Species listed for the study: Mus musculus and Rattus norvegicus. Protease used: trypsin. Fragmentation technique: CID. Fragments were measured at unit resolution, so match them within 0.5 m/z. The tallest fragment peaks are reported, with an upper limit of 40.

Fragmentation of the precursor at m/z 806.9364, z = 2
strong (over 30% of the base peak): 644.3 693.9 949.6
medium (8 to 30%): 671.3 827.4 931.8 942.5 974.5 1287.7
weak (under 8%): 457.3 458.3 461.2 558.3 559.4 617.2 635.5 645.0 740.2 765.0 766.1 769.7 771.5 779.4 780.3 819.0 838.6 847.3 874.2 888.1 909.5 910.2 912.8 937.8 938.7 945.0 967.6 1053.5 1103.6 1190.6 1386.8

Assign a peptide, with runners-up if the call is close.
LIVPSEFK[+27.9949]PTSPNR (prob. 90%)

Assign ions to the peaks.
644.3  y11++
671.3  y6+
693.9  y12++
827.4  y7+
942.5  b8+
974.5  y8+
1103.6  y9+
1190.6  y10+
1287.7  y11+
1386.8  y12+